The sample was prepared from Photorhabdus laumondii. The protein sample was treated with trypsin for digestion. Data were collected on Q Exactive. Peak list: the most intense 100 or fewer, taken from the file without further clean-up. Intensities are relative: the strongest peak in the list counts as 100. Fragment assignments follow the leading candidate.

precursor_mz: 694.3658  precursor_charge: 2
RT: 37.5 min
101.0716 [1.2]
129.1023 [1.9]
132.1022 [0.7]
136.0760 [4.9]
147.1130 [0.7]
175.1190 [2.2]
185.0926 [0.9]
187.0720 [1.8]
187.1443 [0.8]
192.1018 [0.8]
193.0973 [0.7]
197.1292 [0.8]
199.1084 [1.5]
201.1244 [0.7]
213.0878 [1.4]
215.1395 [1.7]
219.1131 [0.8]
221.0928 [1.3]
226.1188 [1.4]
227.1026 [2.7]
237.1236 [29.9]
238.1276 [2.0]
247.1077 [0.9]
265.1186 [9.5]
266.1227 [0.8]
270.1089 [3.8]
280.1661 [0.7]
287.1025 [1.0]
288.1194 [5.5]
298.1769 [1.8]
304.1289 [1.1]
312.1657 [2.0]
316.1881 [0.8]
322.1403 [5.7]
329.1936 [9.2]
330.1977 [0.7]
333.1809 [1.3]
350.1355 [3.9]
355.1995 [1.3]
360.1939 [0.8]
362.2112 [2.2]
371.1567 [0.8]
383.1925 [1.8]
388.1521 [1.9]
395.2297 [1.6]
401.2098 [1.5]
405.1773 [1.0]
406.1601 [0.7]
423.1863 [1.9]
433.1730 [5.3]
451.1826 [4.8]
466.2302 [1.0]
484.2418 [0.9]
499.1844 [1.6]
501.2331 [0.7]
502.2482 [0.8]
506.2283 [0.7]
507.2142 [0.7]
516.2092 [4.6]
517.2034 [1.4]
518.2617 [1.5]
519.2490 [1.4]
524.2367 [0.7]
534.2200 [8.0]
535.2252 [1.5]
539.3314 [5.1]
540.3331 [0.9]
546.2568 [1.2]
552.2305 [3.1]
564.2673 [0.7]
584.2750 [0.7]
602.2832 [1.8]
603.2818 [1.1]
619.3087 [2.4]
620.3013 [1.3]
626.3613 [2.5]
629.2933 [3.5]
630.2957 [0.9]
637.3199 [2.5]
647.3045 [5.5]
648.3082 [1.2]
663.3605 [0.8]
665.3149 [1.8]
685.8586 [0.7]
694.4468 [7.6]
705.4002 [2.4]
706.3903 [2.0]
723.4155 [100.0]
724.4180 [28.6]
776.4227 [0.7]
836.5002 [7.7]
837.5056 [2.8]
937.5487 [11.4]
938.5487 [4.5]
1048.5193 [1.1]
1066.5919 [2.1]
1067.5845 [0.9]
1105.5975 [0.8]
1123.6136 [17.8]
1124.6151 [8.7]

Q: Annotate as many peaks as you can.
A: 175.1190 y1 +R, 329.1936 y3 +PG, 539.3314 y5 +PL, 626.3613 y6 +S, 723.4155 y7 +P, 362.2112 y7²⁺, 836.5002 y8 +I, 937.5487 y9 +T, 1066.5919 y10 +E, 1123.6136 y11 +G, 265.1186 b2 +TY, 322.1403 b3 +G, 451.1826 b4 +E, 552.2305 b5 +T, 665.3149 b6 +I, 312.1657 y3-NH3, 705.4002 y7-H2O, 706.3903 y7-NH3, 1105.5975 y11-H2O, 247.1077 b2-H2O, 304.1289 b3-H2O, 433.1730 b4-H2O, 534.2200 b5-H2O, 647.3045 b6-H2O, 237.1236 a2, 423.1863 a4, 524.2367 a5, 637.3199 a6, 685.8586 precursor-NH3²⁺, 185.0926 internal PS, 187.0720 internal GE, 187.1443 internal TI-CO, 193.0973 internal YG-CO, 197.1292 internal TI-H2O, 215.1395 internal TI, 221.0928 internal YG, 270.1089 internal GET-H2O, 280.1661 internal IPS-H2O, 288.1194 internal GET, 298.1769 internal IPS, 350.1355 internal YGE, 395.2297 internal IPSP, 401.2098 internal GETI, 136.0760 Imm-Y, 238.1276 a2+i, 266.1227 b2+i, 330.1977 y3+i, 535.2252 b5-H2O+i, 540.3331 y5+i, 648.3082 b6-H2O+i, 724.4180 y7+i, 837.5056 y8+i, 938.5487 y9+i, 1067.5845 y10+i, 1124.6151 y11+i

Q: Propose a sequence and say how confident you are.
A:
  TYGETIPSPLPGR: secure

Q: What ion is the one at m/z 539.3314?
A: The ion observed at m/z 539.3314 is y5. It represents the last 5 residues (PLPGR), charge 1+.

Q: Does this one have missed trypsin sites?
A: None present.

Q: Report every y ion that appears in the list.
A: y1, y3, y5, y6, y7, y8, y9, y10 and y11.